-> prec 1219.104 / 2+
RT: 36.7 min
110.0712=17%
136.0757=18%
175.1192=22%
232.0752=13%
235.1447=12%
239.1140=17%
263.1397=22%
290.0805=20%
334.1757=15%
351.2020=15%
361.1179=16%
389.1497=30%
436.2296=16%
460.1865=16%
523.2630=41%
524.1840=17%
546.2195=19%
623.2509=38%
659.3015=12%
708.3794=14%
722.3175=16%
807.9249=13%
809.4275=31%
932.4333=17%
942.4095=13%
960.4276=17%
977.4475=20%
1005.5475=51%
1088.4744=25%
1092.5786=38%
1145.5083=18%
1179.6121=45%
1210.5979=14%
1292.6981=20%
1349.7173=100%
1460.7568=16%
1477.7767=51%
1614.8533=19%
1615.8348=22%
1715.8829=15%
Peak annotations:
  708.38 y6
  809.43 y7
  1005.55 y9
  1092.58 y10
  1179.61 y11
  1292.70 y12
  1349.72 y13
  1477.78 y14
  807.92 y15(2+)
  1715.88 y16
  263.14 b2
  334.18 b3
  623.25 b5
  722.32 b6
  960.43 b8
  1088.47 b9
  1145.51 b10
  1460.76 y14-NH3
  942.41 b8-H2O
  235.14 a2
  932.43 a8
  1210.60 p-NH3(2+)
  232.08 internal AC[Carbamidomethyl]
  239.11 internal TH
  290.08 internal C[Carbamidomethyl]E
  361.12 internal AC[Carbamidomethyl]E
  389.15 internal C[Carbamidomethyl]EV
  436.23 internal HQGL
  460.19 internal AC[Carbamidomethyl]EV
  524.18 internal YAC[Carbamidomethyl]E
  110.07 immonium H
  136.08 immonium Y
Top hit: VYAC[Carbamidomethyl]EVTHQGLSSPVTKSFNRG (near certain, 99%)
PTMs: carbamidomethylation on C4; Formula: C105H165N31O34S; Monoisotopic mass: 2436.1856 Da; Residues whose order the peaks leave open: V1-Y2, C4-E5, P14-V15, K17-G22

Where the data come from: Species of origin: Homo sapiens. Conditions of this sample: clinical group: histologically normal; time: adult; material: kidney; extract: basic reversed-phase peptide fractionation; method: basic reversed-phase fractionation, LTQ Orbitrap Velos; fraction: 19. Precursor fragmentation: HCD.